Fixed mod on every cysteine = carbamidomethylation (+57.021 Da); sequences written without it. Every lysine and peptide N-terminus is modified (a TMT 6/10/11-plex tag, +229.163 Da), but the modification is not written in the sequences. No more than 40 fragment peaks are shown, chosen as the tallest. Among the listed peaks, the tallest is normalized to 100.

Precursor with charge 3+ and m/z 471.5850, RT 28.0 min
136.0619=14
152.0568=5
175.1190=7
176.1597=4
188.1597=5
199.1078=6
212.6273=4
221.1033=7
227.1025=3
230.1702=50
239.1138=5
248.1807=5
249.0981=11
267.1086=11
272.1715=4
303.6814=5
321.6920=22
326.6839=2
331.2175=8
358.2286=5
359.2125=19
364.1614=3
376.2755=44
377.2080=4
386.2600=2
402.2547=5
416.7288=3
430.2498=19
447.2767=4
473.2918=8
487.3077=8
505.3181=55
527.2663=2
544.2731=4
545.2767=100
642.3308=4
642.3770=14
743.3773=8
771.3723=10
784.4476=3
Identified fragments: 376.2755 -> y1 +K, 505.3181 -> y2 +E, 642.3770 -> y3 +H, 321.6920 -> y3^2, 359.2125 -> b1 +E, 430.2498 -> b2 +A, 545.2767 -> b3 +D, 642.3308 -> b4 +P, 771.3723 -> b5 +E, 487.3077 -> y2-H2O, 377.2080 -> y4-H2O^2, 527.2663 -> b3-H2O, 331.2175 -> a1, 402.2547 -> a2, 743.3773 -> a5, 199.1078 -> int PE-CO, 227.1025 -> int PE, 239.1138 -> int EH-CO, 249.0981 -> int EH-H2O, 267.1086 -> int EH, 364.1614 -> int PEH, 230.1702 -> tag ion
Top candidate: EADPEHEK
Match probability: 0.99
Calculated monoisotopic mass: 1411.7349 Da
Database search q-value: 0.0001
Protein's organism: Mus musculus
Order not fixed by the main ion series: none

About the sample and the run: Derived from Mus musculus. The protease used was trypsin. These spectra were measured on Q Exactive HF.